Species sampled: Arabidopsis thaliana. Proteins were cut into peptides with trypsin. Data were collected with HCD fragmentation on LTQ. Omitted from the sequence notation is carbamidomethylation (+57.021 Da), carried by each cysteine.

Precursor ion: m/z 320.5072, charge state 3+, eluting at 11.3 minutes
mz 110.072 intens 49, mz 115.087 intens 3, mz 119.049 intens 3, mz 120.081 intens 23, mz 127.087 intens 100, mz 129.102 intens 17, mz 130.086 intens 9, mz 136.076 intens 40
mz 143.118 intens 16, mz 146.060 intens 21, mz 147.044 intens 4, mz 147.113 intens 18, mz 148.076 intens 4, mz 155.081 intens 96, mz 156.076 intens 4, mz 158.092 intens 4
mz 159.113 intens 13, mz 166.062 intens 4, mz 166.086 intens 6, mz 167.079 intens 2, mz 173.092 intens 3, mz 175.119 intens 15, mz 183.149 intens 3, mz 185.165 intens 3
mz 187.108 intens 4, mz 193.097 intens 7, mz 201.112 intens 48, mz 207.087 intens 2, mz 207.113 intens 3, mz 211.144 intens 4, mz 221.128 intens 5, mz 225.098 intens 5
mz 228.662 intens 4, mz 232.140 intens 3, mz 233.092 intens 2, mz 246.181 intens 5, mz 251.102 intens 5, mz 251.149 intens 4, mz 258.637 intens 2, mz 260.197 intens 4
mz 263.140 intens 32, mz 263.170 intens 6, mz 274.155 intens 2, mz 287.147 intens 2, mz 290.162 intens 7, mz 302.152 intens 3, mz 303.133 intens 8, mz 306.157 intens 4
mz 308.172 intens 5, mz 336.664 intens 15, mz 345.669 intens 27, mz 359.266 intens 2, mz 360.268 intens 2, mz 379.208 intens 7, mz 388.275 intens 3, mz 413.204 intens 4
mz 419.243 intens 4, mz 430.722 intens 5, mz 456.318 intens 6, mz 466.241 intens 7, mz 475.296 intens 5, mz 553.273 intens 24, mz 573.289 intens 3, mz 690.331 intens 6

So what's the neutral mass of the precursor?
The value is 958.500 Da, the product of (m/z − 1.00728) and 3.

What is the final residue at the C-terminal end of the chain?
Arginine [R].

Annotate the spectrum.
- imm(H), 110.072
- imm(F), 120.081
- a(2), 129.102
- y(1)-NH3, 158.092
- y(1), 175.119
- internal-GIH, 308.172
- y(6)-H2O^2+, 336.664
- y(6)^2+, 345.669
- y(3), 379.208
- y(8)^2+, 430.722
- y(4), 466.241
- y(5), 553.273
- y(6), 690.331

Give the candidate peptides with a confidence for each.
VGIHSSGFR
Confidence: 0.99
Lower-ranked matches: none close

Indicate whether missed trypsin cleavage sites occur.
No missed sites.

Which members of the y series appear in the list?
y1, y3, y4, y5, y6 and y8.